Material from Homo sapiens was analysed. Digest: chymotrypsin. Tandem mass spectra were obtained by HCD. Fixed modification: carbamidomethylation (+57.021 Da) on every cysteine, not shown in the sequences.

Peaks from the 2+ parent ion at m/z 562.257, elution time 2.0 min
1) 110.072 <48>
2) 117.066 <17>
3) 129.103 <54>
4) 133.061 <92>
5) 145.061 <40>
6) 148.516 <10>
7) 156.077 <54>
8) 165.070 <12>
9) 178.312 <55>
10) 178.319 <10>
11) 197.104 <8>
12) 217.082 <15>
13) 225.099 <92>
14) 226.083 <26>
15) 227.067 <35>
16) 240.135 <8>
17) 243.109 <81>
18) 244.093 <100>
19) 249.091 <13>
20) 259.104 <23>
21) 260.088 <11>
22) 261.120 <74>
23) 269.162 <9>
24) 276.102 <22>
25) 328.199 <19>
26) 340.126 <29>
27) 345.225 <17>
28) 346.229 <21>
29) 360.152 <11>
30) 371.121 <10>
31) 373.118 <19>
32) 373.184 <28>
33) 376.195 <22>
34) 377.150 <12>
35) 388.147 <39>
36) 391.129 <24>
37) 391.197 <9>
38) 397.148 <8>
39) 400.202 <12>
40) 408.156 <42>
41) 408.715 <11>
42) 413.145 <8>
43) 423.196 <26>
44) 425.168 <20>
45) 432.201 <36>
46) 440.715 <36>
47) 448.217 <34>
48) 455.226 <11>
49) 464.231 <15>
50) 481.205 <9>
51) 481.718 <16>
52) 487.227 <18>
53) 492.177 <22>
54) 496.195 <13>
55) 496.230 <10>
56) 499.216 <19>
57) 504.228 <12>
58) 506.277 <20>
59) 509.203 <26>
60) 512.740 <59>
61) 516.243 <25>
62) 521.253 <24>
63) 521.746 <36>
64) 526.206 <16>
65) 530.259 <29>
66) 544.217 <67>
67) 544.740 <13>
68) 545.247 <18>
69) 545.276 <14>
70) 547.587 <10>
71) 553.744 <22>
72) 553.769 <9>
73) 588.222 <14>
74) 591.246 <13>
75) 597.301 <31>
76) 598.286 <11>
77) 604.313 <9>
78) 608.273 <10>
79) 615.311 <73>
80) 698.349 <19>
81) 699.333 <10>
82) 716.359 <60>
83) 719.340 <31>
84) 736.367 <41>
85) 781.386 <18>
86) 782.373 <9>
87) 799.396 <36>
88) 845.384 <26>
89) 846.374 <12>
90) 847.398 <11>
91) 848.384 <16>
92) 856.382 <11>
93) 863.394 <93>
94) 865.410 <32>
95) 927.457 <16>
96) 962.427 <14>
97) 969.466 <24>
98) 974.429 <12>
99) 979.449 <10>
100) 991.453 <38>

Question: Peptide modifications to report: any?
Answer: Yes, the peptide bears oxidation on M8.

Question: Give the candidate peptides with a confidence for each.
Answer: SGNEKVTM(+15.99)QN (near certain)

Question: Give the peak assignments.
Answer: 117.066 a2; 133.061 y1; 145.061 b2; 243.109 y2-H2O; 244.093 y2-NH3; 249.091 int TM(+15.99); 259.104 b3; 261.120 y2; 276.102 int M(+15.99)Q; 360.152 a4; 371.121 b4-NH3; 377.150 int TM(+15.99)Q; 388.147 b4; 391.129 y3-NH3; 408.156 y3; 423.196 b8-H2O 2+; 432.201 b8 2+; 481.718 y8-NH3 2+; 487.227 b9-H2O 2+; 492.177 y4-NH3; 496.230 b9 2+; 499.216 b5-NH3; 509.203 y4; 516.243 b5; 530.259 p-CH4SO 2+; 553.744 p-NH3 2+; 591.246 y5-NH3; 597.301 b6-H2O; 598.286 b6-NH3; 608.273 y5; 615.311 b6; 698.349 b7-H2O; 699.333 b7-NH3; 716.359 b7; 719.340 y6-NH3; 736.367 y6; 799.396 b8-CH4SO; 845.384 b8-H2O; 846.374 b8-NH3; 847.398 y7-H2O; 848.384 y7-NH3; 863.394 b8; 865.410 y7; 927.457 b9-CH4SO; 962.427 y8-NH3; 974.429 b9-NH3; 979.449 y8; 991.453 b9

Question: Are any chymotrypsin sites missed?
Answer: Count: 0.